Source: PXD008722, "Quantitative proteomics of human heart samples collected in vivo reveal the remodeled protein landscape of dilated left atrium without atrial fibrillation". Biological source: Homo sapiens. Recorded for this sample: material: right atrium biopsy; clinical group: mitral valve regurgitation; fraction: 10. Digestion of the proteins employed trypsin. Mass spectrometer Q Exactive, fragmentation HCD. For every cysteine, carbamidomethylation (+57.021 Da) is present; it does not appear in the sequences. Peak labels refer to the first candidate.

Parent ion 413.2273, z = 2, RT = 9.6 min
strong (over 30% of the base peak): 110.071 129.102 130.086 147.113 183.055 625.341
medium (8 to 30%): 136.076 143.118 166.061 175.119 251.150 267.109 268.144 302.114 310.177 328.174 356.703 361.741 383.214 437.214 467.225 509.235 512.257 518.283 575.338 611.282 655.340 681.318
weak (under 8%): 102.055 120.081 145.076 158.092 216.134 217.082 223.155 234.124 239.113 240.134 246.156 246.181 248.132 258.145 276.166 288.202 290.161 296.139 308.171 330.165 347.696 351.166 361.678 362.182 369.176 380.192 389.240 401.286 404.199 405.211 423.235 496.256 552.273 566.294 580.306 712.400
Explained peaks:
m/z 147.113: y1
m/z 389.240: y3
m/z 518.283: y4
m/z 251.150: b2
m/z 308.171: b3
m/z 437.214: b4
m/z 129.102: y1-H2O
m/z 130.086: y1-NH3
m/z 290.161: b3-H2O
m/z 223.155: a2
m/z 102.055: imm. E
m/z 110.071: imm. H
Likeliest peptide: HLGEEIK
Estimated probability: 75%
Also possible: none
Observed mass: 824.440 Da